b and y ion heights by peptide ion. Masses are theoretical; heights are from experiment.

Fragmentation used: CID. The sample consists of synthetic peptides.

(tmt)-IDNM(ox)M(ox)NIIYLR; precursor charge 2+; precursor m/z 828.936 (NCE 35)
(288.203,20) <y2>
(343.254,160) <b1>
(451.266,120) <y3>
(458.281,999) <b2>
(543.278,10) <y8^2>
(564.350,100) <y4>
(572.324,100) <b3>
(657.813,20) <y10^2>
(677.434,40) <y5>
(719.360,50) <b4>
(791.477,90) <y6>
(866.395,30) <b5>
(938.513,40) <y7>
(980.438,40) <b6>
(1085.548,30) <y8>
(1093.522,140) <b7>
(1199.591,490) <y9>
(1206.606,170) <b8>
(1314.618,150) <y10>
(1369.669,50) <b9>
(1482.753,110) <b10>

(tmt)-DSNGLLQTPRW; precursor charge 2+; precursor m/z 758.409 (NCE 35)
(344.182,172) <y5^2>
(345.197,379) <b1>
(432.229,69) <b2>
(458.251,276) <y3>
(546.272,172) <b3>
(559.299,172) <y4>
(586.315,34) <y10^2>
(603.294,207) <b4>
(656.365,999) <b10^2>
(687.357,172) <y5>
(716.378,517) <b5>
(800.441,241) <y6>
(829.462,448) <b6>
(913.525,69) <y7>
(957.520,551) <b7>
(970.547,310) <y8>
(1058.568,655) <b8>
(1084.590,138) <y9>
(1171.622,517) <y10>

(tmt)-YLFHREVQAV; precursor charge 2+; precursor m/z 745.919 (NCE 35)
(317.182,10) <y3>
(393.234,190) <b1>
(473.777,50) <b5^2>
(506.318,190) <b2>
(538.298,150) <b6^2>
(587.832,140) <b7^2>
(651.861,999) <b8^2>
(653.386,200) <b3>
(687.380,739) <b9^2>
(701.394,140) <y6>
(790.445,110) <b4>
(838.453,190) <y7>
(946.546,30) <b5>
(985.521,260) <y8>
(1075.589,20) <b6>
(1098.605,250) <y9>
(1174.657,50) <b7>

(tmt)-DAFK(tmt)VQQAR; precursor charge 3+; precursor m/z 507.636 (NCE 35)
(175.119,200) <y1>
(187.611,10) <y3^2>
(246.156,40) <y2>
(345.197,320) <b1>
(374.215,40) <y3>
(416.234,80) <b2>
(460.784,839) <b4^2>
(479.803,70) <y6^2>
(502.273,30) <y4>
(510.318,50) <b5^2>
(553.338,140) <y7^2>
(563.303,40) <b3>
(574.347,430) <b6^2>
(588.856,999) <y8^2>
(601.342,60) <y5>
(638.377,509) <b7^2>
(673.895,739) <b8^2>
(1019.629,40) <b5>

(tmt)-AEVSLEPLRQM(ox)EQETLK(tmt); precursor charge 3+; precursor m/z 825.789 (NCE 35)
(376.276,166) <y1>
(430.250,333) <b2>
(590.407,333) <y3>
(612.861,166) <b9^2>
(809.445,999) <y11^2>
(847.509,166) <y5>
(858.477,666) <b6>
(943.480,166) <b14^2>
(1023.559,333) <y15^2>

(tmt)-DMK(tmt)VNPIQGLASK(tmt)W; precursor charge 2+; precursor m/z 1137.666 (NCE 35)
(345.197,20) <b1>
(562.355,100) <y2>
(628.875,30) <b7^2>
(649.387,250) <y3>
(692.905,20) <b8^2>
(720.424,220) <y4>
(721.416,60) <b9^2>
(777.958,20) <b10^2>
(813.476,20) <b11^2>
(833.508,390) <y5>
(856.992,10) <b12^2>
(890.530,330) <y6>
(900.051,100) <y12^2>
(932.564,270) <b4>
(965.571,999) <y13^2>
(1018.588,250) <y7>
(1035.621,669) <b13^2>
(1046.607,599) <b5>
(1143.660,30) <b6>
(1228.725,619) <y9>
(1256.744,140) <b7>
(1342.768,360) <y10>
(1384.802,230) <b8>
(1441.836,210) <y11>
(1554.908,160) <b10>
(1625.945,130) <b11>
(1712.977,70) <b12>
(1799.094,40) <y12>
(1930.135,60) <y13>

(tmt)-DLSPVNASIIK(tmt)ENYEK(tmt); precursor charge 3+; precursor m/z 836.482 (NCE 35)
(345.197,368) <b1>
(376.276,237) <y1>
(458.281,158) <b2>
(505.318,105) <y2>
(545.313,394) <b3>
(634.866,158) <y6^2>
(642.366,26) <b4>
(668.382,131) <y3>
(691.408,184) <y7^2>
(741.434,158) <b5>
(747.950,131) <y8^2>
(782.425,342) <y4>
(791.466,158) <y9^2>
(798.990,368) <b11^2>
(826.985,184) <y10^2>
(855.477,105) <b6>
(863.511,263) <b12^2>
(884.006,184) <y11^2>
(911.467,315) <y5>
(920.533,289) <b13^2>
(926.514,105) <b7>
(933.540,53) <y12^2>
(982.067,999) <y13^2>
(1002.064,158) <b14^2>
(1013.547,105) <b8>
(1025.583,289) <y14^2>
(1066.586,473) <b15^2>
(1082.125,263) <y15^2>
(1126.631,105) <b9>
(1239.715,105) <b10>
(1268.725,158) <y6>
(1381.809,131) <y7>
(1494.893,26) <y8>
(1581.925,26) <y9>

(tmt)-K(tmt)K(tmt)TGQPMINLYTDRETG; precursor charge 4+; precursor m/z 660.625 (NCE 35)
(410.943,130) <b5^3>
(421.188,10) <y7^2>
(443.294,90) <b6^3>
(462.231,60) <y4>
(477.730,120) <y8^2>
(486.974,480) <b7^3>
(523.370,10) <b3^2>
(524.669,460) <b8^3>
(534.751,20) <y9^2>
(551.881,10) <b4^2>
(562.683,999) <b9^3>
(577.258,70) <y5>
(587.428,30) <b1>
(591.293,50) <y10^2>
(600.378,330) <b10^3>
(615.911,150) <b5^2>
(678.305,250) <y6>
(688.415,60) <b12^3>
(705.340,20) <y12^2>
(726.757,40) <b13^3>
(729.957,270) <b7^2>
(778.791,40) <b14^3>
(786.499,110) <b8^2>
(821.805,90) <b15^3>
(841.369,370) <y7>
(843.521,360) <b9^2>
(855.487,30) <b16^3>
(900.063,180) <b10^2>
(954.453,80) <y8>
(981.594,10) <b11^2>
(1068.496,120) <y9>
(1181.580,30) <y10>

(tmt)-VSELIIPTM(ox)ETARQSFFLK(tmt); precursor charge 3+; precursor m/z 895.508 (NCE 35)
(329.239,206) <b1>
(376.276,382) <y1>
(416.271,132) <b2>
(489.360,147) <y2>
(499.797,29) <y6^2>
(545.313,470) <b3>
(577.848,29) <y7^2>
(613.366,88) <y8^2>
(636.428,176) <y3>
(658.397,558) <b4>
(663.890,558) <y9^2>
(728.411,132) <y10^2>
(771.481,999) <b5>
(783.497,162) <y4>
(801.929,59) <y11^2>
(843.969,191) <b13^2>
(852.453,132) <y12^2>
(870.529,441) <y5>
(884.565,705) <b6>
(900.979,44) <y13^2>
(907.998,15) <b14^2>
(951.514,44) <b15^2>
(957.521,411) <y14^2>
(981.618,353) <b7>
(998.587,176) <y6>
(1014.063,264) <y15^2>
(1025.048,59) <b16^2>
(1070.605,397) <y16^2>
(1082.666,29) <b8>
(1098.582,147) <b17^2>
(1135.127,147) <y17^2>
(1154.688,162) <y7>
(1178.643,646) <y18^2>
(1225.725,29) <y8>
(1229.701,29) <b9>
(1326.773,29) <y9>
(1358.744,29) <b10>
(1800.952,59) <y13>